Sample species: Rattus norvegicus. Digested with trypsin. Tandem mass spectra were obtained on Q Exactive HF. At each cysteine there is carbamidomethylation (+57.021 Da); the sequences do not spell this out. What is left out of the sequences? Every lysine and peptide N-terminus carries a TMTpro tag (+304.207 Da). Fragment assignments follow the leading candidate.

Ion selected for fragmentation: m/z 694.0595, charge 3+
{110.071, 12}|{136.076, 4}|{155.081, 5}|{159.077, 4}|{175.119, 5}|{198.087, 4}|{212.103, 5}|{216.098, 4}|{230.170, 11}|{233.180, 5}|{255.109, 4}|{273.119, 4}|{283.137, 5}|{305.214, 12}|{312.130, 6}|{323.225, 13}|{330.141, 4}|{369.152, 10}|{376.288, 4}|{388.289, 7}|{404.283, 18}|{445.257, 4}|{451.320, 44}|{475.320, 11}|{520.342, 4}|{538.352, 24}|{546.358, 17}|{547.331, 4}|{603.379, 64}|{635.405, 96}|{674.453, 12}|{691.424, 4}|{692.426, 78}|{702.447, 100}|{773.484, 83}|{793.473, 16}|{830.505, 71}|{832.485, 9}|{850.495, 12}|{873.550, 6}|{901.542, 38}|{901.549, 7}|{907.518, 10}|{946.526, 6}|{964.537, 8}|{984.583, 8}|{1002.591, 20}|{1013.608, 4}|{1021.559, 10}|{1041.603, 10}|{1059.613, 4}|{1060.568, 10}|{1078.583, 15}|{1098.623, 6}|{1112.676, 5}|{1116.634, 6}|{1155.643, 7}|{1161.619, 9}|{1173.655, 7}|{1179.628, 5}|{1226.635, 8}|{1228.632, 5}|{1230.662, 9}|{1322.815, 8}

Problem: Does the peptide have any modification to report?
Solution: None.

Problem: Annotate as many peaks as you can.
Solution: 451.320 = y1 +K | 538.352 = y2 +S | 635.405 = y3 +P | 692.426 = y4 +G | 793.473 = y5 +T | 850.495 = y6 +G | 907.518 = y7 +G | 964.537 = y8 +G | 1021.559 = y9 +G | 1078.583 = y10 +G | 1179.628 = y11 +T | 404.283 = b1 +V | 475.320 = b2 +A | 546.358 = b3 +A | 603.379 = b4 +G | 702.447 = b5 +V | 773.484 = b6 +A | 830.505 = b7 +G | 901.542 = b8 +A | 1002.591 = b9 +T | 1059.613 = b10 +G | 1116.634 = b11 +G | 1173.655 = b12 +G | 520.342 = y2-H2O | 832.485 = y6-H2O | 445.257 = y7-H2O++ | 946.526 = y8-H2O | 1060.568 = y10-H2O | 1161.619 = y11-H2O | 984.583 = b9-H2O | 1041.603 = b10-H2O | 1098.623 = b11-H2O | 1155.643 = b12-H2O | 376.288 = a1 | 674.453 = a5 | 873.550 = a8 | 155.081 = int. GP | 159.077 = int. TG | 198.087 = int. TGG-H2O | 216.098 = int. TGG | 273.119 = int. TGGG | 305.214 = tag ion

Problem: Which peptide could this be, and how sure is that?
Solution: VAAGVAGATGGGGGTGPSK (firm, 99%)

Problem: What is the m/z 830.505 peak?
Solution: Peak m/z 830.505 -> b7: the first 7 residues (VAAGVAG), charge 1+.

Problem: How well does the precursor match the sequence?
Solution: m/z (calc) = 694.0596; error = -0.1 ppm.